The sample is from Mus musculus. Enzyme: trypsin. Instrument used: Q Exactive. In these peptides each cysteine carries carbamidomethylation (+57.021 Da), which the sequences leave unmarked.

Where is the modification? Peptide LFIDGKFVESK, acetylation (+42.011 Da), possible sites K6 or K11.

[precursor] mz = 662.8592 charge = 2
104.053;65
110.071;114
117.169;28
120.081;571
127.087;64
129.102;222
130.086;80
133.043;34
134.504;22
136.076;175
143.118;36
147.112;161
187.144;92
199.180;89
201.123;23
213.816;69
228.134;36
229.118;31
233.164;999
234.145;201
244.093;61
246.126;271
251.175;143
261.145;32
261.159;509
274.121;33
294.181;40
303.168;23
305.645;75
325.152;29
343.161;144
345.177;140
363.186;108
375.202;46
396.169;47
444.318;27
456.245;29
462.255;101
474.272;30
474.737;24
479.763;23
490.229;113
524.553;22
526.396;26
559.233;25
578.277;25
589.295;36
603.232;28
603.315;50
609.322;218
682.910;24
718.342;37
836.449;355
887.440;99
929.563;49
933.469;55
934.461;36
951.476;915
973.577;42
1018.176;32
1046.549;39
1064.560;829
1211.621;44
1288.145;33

Agreement with y1+ at 147.112, y2+ at 234.145 and y5+ at 609.322 is found for K6 but not for K11. The peptide is LFIDGK[Acetyl]FVESK; the site is K6.

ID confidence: 99%
Peak labels: 147.112 -> y1+, 234.145 -> y2+, 363.186 -> y3+, 462.255 -> y4+, 609.322 -> y5+, 836.449 -> y7+, 951.476 -> y8+, 1064.560 -> y9+, 1211.621 -> y10+, 261.159 -> b2+, 129.102 -> y1-H2O+, 130.086 -> y1-NH3+, 345.177 -> y3-H2O+, 933.469 -> y8-H2O+, 1046.549 -> y9-H2O+, 233.164 -> a2+, 201.123 -> internal ID-CO, 228.134 -> internal GK[Acetyl], 229.118 -> internal ID, 343.161 -> internal DGK[Acetyl], 375.202 -> internal GK[Acetyl]F, 456.245 -> internal IDGK[Acetyl], 474.272 -> internal GK[Acetyl]FV, 490.229 -> internal DGK[Acetyl]F, 120.081 -> imm. F, 143.118 -> imm. K(ac)